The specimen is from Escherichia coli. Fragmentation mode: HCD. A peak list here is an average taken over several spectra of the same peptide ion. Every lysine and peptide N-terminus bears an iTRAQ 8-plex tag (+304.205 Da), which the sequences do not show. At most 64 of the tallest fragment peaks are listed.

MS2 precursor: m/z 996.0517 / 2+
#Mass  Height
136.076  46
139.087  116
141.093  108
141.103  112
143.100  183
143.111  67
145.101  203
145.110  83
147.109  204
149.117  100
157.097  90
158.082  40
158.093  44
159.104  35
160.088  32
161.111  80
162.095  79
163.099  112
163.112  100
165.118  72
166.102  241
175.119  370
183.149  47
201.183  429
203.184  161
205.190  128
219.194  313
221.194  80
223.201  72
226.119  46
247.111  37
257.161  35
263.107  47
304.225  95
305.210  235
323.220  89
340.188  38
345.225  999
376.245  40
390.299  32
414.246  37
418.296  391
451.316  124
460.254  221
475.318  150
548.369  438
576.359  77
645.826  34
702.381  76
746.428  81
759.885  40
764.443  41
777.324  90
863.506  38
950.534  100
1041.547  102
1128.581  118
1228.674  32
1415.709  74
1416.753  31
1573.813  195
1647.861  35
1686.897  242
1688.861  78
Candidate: LGTSTVSPIELEN[+0.9840]AVR, confident
Molecular formula: C79[13C]7H147N22[15N]O30; Calculated mass: 1990.0889 Da; Matched intensity: 47%; Protein: Bifunctional protein HldE (hldE, P76658); Location: 298-313; Organism: Escherichia coli; Stretches of unproven order: S4-T5, P8-E10, L11-E12, A14-V15
What each peak is: y1 +R = 175.119, y3 +AV = 345.225, y4 +N[+0.9840] = 460.254, y6 +LE = 702.381, y9 +PIE = 1041.547, y10 +S = 1128.581, y13 +STV = 1415.709, y15 +GT = 1573.813, b1 +L = 418.296, b2 +G = 475.318, b3 +T = 576.359, b5 +ST = 764.443, b6 +V = 863.506, b7 +S = 950.534, y1-17 = 158.093, y2-17 = 257.161, b5-18 = 746.428, a1 = 390.299, a3 = 548.369, internal PIE = 340.188, cleaved tag = 305.210